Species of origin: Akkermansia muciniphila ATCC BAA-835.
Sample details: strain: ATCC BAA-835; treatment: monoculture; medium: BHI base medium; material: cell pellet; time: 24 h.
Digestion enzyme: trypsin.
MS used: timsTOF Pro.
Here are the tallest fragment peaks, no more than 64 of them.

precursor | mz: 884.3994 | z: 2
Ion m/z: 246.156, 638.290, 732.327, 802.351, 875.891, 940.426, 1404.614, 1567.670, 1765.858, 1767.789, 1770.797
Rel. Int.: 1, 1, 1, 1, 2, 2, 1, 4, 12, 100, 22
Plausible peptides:
  SIYESFTHAGAENDAR (confidence 90%)
Precursor error: -1.0 ppm; Bond coverage: 6 of 15; Taxon: Akkermansia muciniphila; Observed mass: 1766.784 Da; Order not fixed by the main ion series: S1-I2, S5-T7, H8-A9, G10-D14, A15-R16
Marked peaks: 1767.789 prec, 1567.670 y14, 875.891 prec-NH3(2+), 940.426 y9, 732.327 y7, 1404.614 y13, 246.156 y2, 638.290 y12(2+)